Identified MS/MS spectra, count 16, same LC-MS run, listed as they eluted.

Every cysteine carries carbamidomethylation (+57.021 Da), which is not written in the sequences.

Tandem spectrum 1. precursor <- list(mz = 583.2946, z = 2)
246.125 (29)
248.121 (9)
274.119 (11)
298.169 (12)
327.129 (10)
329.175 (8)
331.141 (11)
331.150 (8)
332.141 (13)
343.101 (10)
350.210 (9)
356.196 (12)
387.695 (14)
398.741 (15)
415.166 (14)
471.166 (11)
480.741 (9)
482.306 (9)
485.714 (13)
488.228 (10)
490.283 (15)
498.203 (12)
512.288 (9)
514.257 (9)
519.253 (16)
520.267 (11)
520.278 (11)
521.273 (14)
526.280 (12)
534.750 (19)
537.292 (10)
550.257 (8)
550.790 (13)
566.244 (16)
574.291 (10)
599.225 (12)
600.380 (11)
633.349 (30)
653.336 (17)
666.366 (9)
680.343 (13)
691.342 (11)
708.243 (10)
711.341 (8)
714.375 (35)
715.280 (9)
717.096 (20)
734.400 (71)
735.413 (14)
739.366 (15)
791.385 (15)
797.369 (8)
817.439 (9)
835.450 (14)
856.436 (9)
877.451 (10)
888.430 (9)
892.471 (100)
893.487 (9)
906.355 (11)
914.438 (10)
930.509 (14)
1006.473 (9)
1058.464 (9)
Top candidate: CIGTTLGAASSK (prob. 0.90)
Error: -5.3 ppm | Bonds covered: 5 of 11
Peaks accounted for: 520.27 is y(6), 633.35 is y(7), 734.40 is y(8), 835.45 is y(9), 892.47 is y(10), 274.12 is b(2), 331.14 is b(3), 817.44 is y(9)-18, 914.44 is b(10)-18, 246.13 is a(2), 574.29 is precursor-18^2+

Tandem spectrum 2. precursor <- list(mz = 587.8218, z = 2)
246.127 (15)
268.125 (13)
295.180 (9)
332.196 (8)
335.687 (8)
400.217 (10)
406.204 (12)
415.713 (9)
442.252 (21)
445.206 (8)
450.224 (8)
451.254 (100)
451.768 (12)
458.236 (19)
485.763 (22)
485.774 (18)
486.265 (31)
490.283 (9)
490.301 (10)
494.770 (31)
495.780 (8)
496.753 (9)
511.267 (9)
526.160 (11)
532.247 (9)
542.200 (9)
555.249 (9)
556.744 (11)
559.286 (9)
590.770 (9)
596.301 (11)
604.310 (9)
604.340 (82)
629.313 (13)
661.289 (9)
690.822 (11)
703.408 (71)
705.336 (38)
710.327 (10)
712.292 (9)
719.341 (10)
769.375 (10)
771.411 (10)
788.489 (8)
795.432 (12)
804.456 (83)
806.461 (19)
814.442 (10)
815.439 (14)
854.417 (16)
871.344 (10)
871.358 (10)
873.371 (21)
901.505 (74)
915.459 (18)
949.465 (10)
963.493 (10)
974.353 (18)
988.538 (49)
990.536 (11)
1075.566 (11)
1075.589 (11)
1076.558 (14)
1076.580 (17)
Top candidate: VSSPTVNTTLR (prob. 0.99)
Error: -5.4 ppm | Bonds covered: 7 of 10
Peaks accounted for: 490.30 is y(4), 604.34 is y(5), 703.41 is y(6), 804.46 is y(7), 901.51 is y(8), 451.25 is y(8)^2+, 988.54 is y(9), 494.77 is y(9)^2+, 1075.57 is y(10), 442.25 is y(8)-18^2+, 485.77 is y(9)-18^2+, 486.27 is y(9)-17^2+, 769.38 is b(8)-17

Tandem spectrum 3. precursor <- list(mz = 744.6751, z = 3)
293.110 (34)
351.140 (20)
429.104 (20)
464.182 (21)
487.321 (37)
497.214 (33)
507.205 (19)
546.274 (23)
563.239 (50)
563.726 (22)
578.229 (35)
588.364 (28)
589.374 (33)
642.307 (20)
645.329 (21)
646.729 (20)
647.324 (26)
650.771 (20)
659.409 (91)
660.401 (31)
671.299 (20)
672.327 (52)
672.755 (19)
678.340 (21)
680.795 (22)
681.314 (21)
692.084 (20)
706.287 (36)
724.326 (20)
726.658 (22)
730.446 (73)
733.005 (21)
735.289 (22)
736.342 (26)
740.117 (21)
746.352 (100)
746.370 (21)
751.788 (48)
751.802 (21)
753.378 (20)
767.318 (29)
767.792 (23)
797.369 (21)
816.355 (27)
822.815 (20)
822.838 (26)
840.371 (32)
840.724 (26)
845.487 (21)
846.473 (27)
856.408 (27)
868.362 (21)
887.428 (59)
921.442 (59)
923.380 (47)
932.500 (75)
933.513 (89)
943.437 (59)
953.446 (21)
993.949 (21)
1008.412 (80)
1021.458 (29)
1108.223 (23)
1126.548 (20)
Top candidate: TGSTSSKEDDYESDAATIVQK (prob. 0.99)
Error: -1.9 ppm | Bonds covered: 10 of 20
Peaks accounted for: 487.32 is y(4), 588.36 is y(5), 659.41 is y(6), 730.45 is y(7), 845.49 is y(8), 932.50 is y(9), 856.41 is y(15)^2+, 943.44 is y(17)^2+, 993.95 is y(18)^2+, 1008.41 is b(10), 650.77 is b(12)^2+, 751.79 is b(14)^2+, 822.84 is b(16)^2+

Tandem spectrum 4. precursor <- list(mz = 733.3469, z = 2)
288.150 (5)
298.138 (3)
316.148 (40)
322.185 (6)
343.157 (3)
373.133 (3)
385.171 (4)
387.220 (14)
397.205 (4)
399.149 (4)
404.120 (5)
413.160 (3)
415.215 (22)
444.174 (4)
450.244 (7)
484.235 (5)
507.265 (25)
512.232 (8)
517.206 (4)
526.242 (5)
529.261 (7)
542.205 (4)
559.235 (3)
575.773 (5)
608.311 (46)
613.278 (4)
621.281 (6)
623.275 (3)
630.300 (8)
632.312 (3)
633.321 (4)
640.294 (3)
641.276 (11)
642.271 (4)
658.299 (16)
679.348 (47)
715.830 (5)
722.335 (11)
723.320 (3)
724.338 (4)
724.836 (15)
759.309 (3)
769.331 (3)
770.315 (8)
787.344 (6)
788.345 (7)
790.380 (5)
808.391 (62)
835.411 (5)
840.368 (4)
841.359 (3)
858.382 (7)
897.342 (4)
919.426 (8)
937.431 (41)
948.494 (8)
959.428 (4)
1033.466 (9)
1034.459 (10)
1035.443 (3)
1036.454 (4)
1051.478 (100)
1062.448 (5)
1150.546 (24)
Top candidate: SDLVNEEATGQFR (prob. 0.99)
Error: -3.6 ppm | Bonds covered: 10 of 12
Peaks accounted for: 322.19 is y(2), 450.24 is y(3), 507.27 is y(4), 608.31 is y(5), 679.35 is y(6), 808.39 is y(7), 937.43 is y(8), 1051.48 is y(9), 526.24 is y(9)^2+, 1150.55 is y(10), 575.77 is y(10)^2+, 632.31 is y(11)^2+, 316.15 is b(3), 415.22 is b(4), 529.26 is b(5), 658.30 is b(6), 787.34 is b(7), 858.38 is b(8), 959.43 is b(9), 790.38 is y(7)-18, 919.43 is y(8)-18, 1033.47 is y(9)-18, 1034.46 is y(9)-17, 298.14 is b(3)-18, 397.21 is b(4)-18, 512.23 is b(5)-17, 640.29 is b(6)-18, 641.28 is b(6)-17, 769.33 is b(7)-18, 770.32 is b(7)-17, 840.37 is b(8)-18, 841.36 is b(8)-17, 288.15 is a(3), 387.22 is a(4), 724.34 is precursor-18^2+, 724.84 is precursor-17^2+, 343.16 is VNE internal, 373.13 is NEE internal
Probable second peptide in the scan: DQCILITGESGSGK/2 at m/z 732.85, with 404.12 is b(3), 517.21 is b(4), 621.28 is y(7), 835.41 is y(9), 948.49 is y(10)

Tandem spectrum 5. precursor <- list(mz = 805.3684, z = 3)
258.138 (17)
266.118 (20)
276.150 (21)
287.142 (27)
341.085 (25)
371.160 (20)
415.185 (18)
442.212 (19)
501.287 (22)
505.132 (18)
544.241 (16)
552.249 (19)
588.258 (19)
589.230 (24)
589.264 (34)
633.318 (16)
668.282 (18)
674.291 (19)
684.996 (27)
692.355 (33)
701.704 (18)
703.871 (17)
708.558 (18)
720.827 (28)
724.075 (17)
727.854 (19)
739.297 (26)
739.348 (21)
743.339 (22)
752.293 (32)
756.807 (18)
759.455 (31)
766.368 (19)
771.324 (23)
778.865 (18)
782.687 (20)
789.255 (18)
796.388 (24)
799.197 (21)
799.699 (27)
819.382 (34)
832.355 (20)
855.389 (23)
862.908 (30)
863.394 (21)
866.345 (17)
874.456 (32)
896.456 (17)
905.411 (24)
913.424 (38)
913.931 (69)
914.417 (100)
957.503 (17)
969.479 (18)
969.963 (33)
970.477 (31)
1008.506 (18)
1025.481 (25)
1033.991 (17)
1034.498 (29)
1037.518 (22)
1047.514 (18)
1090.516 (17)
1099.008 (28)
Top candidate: SMEQLTSSLNEGENTHMIHQK (prob. 0.90)
Error: -7.0 ppm | Bonds covered: 6 of 20
Peaks accounted for: 1008.51 is y(8), 819.38 is y(14)^2+, 862.91 is y(15)^2+, 913.42 is y(16)^2+, 969.96 is y(17)^2+, 1033.99 is y(18)^2+, 589.26 is b(5), 1025.48 is y(18)-17^2+, 799.70 is precursor-17^3+, 913.93 is y(16)^2+ iso1, 1034.50 is y(18)^2+ iso1

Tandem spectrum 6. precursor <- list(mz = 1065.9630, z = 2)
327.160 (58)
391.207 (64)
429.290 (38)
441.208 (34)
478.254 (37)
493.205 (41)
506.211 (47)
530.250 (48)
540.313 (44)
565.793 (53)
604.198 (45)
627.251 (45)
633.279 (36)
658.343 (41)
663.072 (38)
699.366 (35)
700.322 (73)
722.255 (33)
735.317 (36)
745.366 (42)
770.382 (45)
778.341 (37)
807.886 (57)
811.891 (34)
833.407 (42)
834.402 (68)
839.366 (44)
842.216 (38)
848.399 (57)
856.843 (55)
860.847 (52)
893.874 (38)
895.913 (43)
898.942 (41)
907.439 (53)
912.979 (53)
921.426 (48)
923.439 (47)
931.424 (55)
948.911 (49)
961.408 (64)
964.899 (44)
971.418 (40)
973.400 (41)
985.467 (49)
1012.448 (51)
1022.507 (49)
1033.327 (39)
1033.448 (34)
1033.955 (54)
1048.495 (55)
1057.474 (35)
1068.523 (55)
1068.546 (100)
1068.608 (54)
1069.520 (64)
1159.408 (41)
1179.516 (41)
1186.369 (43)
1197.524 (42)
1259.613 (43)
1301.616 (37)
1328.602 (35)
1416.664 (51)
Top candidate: SVASNQSEMEFSSLQDM(+15.99)PK (prob. 0.90)
Error: -6.1 ppm | Bonds covered: 7 of 18
Peaks accounted for: 391.21 is y(3), 834.40 is y(7), 921.43 is y(8), 1068.52 is y(9), 1197.52 is y(10), 1328.60 is y(11), 893.87 is y(15)^2+, 1179.52 is y(10)-18, 327.16 is b(4)-18, 441.21 is b(5)-18, 1057.47 is precursor-17^2+, 1069.52 is y(9) iso1

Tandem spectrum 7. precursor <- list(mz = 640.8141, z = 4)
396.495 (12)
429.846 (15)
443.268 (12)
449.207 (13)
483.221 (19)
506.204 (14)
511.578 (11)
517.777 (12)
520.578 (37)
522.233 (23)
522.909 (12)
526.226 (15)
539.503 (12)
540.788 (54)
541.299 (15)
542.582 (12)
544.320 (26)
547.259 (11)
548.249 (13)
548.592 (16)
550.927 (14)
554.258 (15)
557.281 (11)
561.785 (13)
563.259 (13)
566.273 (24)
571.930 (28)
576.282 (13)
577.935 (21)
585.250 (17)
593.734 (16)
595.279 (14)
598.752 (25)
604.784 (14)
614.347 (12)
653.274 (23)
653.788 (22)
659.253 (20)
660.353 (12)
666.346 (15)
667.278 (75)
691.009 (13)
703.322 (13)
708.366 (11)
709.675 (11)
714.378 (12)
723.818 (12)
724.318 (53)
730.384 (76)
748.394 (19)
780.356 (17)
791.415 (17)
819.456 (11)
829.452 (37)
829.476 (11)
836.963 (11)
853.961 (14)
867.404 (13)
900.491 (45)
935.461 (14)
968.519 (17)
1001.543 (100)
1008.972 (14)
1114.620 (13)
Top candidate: FDHMQQHSGQHLITAVADHLFK (prob. 0.90)
Error: -6.6 ppm | Bonds covered: 10 of 21
Peaks accounted for: 544.32 is y(4), 730.38 is y(6), 829.45 is y(7), 900.49 is y(8), 1001.54 is y(9), 1114.62 is y(10), 614.35 is y(11)^2+, 659.25 is b(5), 506.20 is b(8)^2+, 598.75 is b(10)^2+, 667.28 is b(11)^2+, 723.82 is b(12)^2+, 780.36 is b(13)^2+, 520.58 is b(13)^3+, 554.26 is b(14)^3+, 577.94 is b(15)^3+, 1008.97 is b(18)^2+

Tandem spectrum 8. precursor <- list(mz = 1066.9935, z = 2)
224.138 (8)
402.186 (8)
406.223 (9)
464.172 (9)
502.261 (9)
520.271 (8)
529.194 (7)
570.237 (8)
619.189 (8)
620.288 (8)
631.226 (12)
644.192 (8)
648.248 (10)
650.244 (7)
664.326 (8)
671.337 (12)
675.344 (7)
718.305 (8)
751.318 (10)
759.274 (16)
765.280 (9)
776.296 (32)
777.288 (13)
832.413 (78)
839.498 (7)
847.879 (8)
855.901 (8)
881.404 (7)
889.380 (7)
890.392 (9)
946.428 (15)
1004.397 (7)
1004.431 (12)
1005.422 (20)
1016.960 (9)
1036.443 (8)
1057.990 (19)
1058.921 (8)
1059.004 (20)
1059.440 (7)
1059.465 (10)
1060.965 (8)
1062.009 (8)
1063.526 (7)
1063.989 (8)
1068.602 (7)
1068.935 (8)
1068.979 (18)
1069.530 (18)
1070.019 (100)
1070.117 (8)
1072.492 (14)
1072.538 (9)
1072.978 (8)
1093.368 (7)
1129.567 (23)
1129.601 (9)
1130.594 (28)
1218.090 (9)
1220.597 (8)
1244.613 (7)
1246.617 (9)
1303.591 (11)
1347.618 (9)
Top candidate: QICMDGALDPSLPAGSQTSGK (prob. 0.90)
Error: -7.2 ppm | Bonds covered: 9 of 20
Peaks accounted for: 520.27 is y(5), 664.33 is y(7), 832.41 is y(9), 1129.60 is y(12), 1244.61 is y(13), 946.43 is y(19)^2+, 402.19 is b(3), 648.25 is b(5), 776.30 is b(7), 889.38 is b(8), 1004.43 is b(9), 502.26 is y(5)-18, 224.14 is b(2)-18, 631.23 is b(5)-17, 759.27 is b(7)-17, 1057.99 is precursor-18^2+

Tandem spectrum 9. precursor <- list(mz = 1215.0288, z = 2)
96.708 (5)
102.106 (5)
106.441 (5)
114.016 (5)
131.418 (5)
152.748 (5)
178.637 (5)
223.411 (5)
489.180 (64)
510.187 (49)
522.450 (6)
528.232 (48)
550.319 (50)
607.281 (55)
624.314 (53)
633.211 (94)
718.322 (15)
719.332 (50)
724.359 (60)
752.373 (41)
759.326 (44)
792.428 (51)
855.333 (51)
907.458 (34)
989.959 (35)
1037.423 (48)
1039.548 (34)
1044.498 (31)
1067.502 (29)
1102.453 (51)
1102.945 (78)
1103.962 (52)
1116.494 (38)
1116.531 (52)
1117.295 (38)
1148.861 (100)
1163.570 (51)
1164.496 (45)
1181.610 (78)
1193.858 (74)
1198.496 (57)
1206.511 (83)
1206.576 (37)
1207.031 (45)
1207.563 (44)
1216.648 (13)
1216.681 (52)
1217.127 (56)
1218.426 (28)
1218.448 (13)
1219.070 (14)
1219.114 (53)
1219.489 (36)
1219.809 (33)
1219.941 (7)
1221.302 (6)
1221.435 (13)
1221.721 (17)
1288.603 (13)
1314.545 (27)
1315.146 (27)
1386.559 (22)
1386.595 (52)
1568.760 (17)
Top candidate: LIEHMQEYACSCDVEEIFR (prob. 0.90)
Error: -2.8 ppm | Bonds covered: 8 of 18
Peaks accounted for: 792.43 is y(6), 907.46 is y(7), 1067.50 is y(8), 1314.55 is y(10), 1037.42 is y(16)^2+, 624.31 is b(5), 752.37 is b(6), 1044.50 is b(8), 1206.51 is precursor-17^2+

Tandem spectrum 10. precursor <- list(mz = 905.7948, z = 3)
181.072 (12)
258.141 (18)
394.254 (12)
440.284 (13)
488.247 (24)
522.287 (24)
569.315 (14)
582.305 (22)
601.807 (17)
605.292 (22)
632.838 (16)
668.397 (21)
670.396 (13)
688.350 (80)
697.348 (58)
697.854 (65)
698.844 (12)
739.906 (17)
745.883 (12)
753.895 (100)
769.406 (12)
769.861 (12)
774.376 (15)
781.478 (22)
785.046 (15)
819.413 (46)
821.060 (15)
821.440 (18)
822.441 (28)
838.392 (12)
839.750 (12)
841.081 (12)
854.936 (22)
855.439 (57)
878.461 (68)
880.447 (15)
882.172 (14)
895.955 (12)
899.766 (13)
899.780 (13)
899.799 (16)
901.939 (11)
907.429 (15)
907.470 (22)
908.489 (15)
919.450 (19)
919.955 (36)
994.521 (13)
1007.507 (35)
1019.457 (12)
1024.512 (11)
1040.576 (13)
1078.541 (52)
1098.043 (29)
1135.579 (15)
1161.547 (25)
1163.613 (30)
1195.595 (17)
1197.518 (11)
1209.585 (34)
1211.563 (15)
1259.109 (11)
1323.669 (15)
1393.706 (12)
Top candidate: RPPPSSVNTGGITEIMAEGGELEFVK (prob. 0.85)
Error: +1.5 ppm | Bonds covered: 9 of 25
Peaks accounted for: 522.29 is y(4), 821.44 is y(7), 878.46 is y(8), 1007.51 is y(9), 1078.54 is y(10), 1209.59 is y(11), 605.29 is y(11)^2+, 1163.61 is b(12), 582.31 is b(12)^2+, 632.84 is b(13)^2+, 1393.71 is b(14), 697.35 is b(14)^2+, 753.90 is b(15)^2+, 819.41 is b(16)^2+, 854.94 is b(17)^2+, 919.45 is b(18)^2+, 488.25 is b(10)-18^2+, 688.35 is b(14)-18^2+, 899.80 is precursor-18^3+, 697.85 is b(14)^2+ iso1, 919.96 is b(18)^2+ iso1
Probable second peptide in the scan: VVQIVEIMQQGSQLPCFHGSSTIR/3 at m/z 905.46, with 440.28 is b(4), 668.40 is b(6), 781.48 is b(7), 1040.58 is b(9), 1161.55 is y(10)

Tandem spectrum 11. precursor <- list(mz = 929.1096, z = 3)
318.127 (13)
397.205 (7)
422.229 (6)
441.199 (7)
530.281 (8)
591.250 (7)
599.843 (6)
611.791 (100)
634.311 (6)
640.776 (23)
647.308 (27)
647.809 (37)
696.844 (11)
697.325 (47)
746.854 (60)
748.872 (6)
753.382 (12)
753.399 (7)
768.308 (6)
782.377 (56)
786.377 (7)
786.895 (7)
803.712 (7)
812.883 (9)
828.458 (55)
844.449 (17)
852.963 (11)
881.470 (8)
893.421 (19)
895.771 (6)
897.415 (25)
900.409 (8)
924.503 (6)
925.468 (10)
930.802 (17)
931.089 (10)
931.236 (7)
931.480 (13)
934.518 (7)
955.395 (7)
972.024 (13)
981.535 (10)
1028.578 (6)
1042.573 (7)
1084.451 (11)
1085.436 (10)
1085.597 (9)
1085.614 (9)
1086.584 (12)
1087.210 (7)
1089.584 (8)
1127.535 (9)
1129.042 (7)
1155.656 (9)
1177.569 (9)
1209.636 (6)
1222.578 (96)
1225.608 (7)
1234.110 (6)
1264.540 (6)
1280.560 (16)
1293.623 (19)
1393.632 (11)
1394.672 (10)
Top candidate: YSFWDQQEPVIVAPEVDTSSSSVSK (prob. 0.90)
Error: -2.2 ppm | Bonds covered: 8 of 24
Peaks accounted for: 782.38 is y(8), 897.42 is y(9), 1222.58 is y(12), 611.79 is y(12)^2+, 1293.62 is y(13), 647.31 is y(13)^2+, 696.84 is y(14)^2+, 753.38 is y(15)^2+, 955.40 is b(7), 1084.45 is b(8), 1280.56 is b(10), 1393.63 is b(11), 397.21 is VAPE internal, 441.20 is PEVD internal, 647.81 is y(13)^2+ iso1

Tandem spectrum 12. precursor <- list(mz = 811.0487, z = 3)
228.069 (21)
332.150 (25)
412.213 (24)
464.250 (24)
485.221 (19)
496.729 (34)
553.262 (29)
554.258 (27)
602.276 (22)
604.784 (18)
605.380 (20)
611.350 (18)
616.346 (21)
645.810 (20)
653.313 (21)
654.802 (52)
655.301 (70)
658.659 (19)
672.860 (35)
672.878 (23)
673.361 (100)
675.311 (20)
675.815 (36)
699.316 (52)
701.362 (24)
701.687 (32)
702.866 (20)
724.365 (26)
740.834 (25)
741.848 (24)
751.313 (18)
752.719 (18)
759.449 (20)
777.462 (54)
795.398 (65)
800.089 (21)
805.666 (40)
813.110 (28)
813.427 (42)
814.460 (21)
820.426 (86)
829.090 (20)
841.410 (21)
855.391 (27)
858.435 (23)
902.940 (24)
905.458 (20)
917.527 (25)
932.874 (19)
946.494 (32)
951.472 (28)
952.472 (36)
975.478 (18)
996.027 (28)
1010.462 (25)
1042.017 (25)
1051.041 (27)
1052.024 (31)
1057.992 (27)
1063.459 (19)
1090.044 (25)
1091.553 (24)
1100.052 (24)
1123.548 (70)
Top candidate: LADELHM(+15.99)PSLPEMMFGDNVLR (prob. 0.90)
Error: -5.7 ppm | Bonds covered: 7 of 20
Peaks accounted for: 616.35 is y(5), 673.36 is y(6), 820.43 is y(7), 951.47 is y(8), 654.80 is y(11)^2+, 1010.46 is b(9), 1123.55 is b(10), 675.31 is b(12)^2+, 740.83 is b(13)^2+, 645.81 is y(11)-18^2+, 1057.99 is y(18)-17^2+, 496.73 is b(9)-18^2+, 553.26 is b(10)-18^2+, 1063.46 is b(19)-18^2+, 655.30 is y(11)^2+ iso1

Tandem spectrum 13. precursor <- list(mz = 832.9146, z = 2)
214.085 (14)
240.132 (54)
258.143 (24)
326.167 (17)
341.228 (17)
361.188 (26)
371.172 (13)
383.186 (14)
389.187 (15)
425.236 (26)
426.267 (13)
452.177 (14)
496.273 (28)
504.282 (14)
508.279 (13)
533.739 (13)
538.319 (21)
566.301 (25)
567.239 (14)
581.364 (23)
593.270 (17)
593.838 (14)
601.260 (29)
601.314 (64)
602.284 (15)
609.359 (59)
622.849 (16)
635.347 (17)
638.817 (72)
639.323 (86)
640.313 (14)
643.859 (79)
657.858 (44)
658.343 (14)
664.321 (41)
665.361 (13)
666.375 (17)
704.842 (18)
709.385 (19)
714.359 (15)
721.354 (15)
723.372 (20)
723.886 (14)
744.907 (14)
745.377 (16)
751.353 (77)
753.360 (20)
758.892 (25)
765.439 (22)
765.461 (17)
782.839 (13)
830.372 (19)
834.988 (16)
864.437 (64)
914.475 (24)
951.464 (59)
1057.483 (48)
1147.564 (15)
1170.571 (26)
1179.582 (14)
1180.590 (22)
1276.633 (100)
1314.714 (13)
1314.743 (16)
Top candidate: LSGMPDLSLSFMNPR (prob. 0.99)
Error: +5.1 ppm | Bonds covered: 8 of 14
Peaks accounted for: 664.32 is y(5), 751.35 is y(6), 864.44 is y(7), 951.46 is y(8), 1179.58 is y(10), 1276.63 is y(11), 638.82 is y(11)^2+, 258.14 is b(3), 389.19 is b(4), 601.26 is b(6), 714.36 is b(7), 914.48 is b(9), 240.13 is b(3)-18, 371.17 is b(4)-18, 361.19 is a(4), 639.32 is y(11)^2+ iso1

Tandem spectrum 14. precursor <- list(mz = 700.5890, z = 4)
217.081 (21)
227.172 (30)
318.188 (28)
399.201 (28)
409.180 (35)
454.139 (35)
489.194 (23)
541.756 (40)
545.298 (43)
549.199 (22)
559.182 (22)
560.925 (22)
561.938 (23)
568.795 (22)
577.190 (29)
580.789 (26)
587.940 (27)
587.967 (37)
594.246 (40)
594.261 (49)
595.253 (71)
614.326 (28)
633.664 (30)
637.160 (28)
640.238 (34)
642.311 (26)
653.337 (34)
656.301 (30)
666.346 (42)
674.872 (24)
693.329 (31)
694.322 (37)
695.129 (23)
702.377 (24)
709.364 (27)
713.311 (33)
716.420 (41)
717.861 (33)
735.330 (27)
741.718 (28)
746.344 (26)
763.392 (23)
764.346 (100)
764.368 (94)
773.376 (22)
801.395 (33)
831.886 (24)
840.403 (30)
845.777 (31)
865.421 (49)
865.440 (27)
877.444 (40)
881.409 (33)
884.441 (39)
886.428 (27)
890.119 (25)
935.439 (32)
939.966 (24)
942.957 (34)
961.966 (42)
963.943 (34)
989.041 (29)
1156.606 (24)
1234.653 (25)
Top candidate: MDENSPLMYHIHLVELLAVCTEGK (prob. 0.90)
Error: -6.2 ppm | Bonds covered: 8 of 23
Peaks accounted for: 594.26 is y(5), 693.33 is y(6), 764.37 is y(7), 877.44 is y(8), 709.36 is y(18)^3+, 741.72 is y(19)^3+, 890.12 is y(23)^3+, 577.19 is b(5), 560.93 is b(14)^3+, 961.97 is b(16)^2+, 746.34 is y(7)-18, 559.18 is b(5)-18, 831.89 is b(14)-18^2+, 549.20 is a(5), 642.31 is PLMYH internal

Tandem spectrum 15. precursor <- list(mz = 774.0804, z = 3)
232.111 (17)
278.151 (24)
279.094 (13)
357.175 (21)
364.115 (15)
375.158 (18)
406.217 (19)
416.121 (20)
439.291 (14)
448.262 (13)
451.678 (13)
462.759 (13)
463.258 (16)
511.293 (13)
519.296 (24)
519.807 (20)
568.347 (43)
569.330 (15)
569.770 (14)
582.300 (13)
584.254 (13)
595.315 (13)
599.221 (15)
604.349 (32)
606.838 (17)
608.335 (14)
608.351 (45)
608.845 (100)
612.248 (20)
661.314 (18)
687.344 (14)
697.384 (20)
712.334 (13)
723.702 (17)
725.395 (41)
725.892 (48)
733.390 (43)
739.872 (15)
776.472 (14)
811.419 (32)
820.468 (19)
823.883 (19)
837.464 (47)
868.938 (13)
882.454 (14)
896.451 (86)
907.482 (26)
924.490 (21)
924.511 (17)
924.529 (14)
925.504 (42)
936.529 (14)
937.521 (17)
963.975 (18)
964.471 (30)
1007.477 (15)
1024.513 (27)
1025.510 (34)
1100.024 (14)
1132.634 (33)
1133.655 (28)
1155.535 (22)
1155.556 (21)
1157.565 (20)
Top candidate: VQLNIQDLLQMQYEGVAVMK (prob. 0.90)
Error: +9.8 ppm | Bonds covered: 10 of 19
Peaks accounted for: 278.15 is y(2), 448.26 is y(4), 604.35 is y(6), 733.39 is y(7), 896.45 is y(8), 1024.51 is y(9), 1155.56 is y(10), 568.35 is b(5), 811.42 is b(7), 924.51 is b(8), 1007.48 is y(9)-17, 569.77 is y(10)-17^2+, 924.49 is y(16)-18^2+, 907.48 is b(8)-17, 357.18 is IQD internal, 1025.51 is y(9) iso1

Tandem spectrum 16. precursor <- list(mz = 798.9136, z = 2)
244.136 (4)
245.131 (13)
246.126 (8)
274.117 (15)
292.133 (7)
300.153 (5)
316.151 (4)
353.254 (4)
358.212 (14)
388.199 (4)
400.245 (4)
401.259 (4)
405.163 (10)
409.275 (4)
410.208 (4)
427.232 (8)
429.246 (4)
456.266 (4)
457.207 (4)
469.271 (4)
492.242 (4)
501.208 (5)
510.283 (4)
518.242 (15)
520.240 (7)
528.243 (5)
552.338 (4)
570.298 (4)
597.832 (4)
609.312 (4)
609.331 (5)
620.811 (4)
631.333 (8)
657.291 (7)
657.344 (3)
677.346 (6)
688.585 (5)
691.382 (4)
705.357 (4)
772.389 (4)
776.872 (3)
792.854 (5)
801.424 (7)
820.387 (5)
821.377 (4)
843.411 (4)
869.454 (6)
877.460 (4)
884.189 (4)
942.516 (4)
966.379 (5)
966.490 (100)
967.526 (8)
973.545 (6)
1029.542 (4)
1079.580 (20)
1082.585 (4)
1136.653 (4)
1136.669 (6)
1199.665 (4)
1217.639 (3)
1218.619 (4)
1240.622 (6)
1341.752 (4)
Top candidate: LMLCLPVLEMYSK (prob. 0.99)
Error: +0.1 ppm | Bonds covered: 7 of 12
Peaks accounted for: 528.24 is y(4), 657.29 is y(5), 869.45 is y(7), 966.49 is y(8), 1079.58 is y(9), 245.13 is b(2), 358.21 is b(3), 518.24 is b(4), 631.33 is b(5), 405.16 is MLC internal, 570.30 is PVLEM internal

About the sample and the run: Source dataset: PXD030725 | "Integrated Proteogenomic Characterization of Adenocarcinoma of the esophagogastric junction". In terms of species, the sample is from Homo sapiens. The protease here was trypsin. Data were collected on autoflex.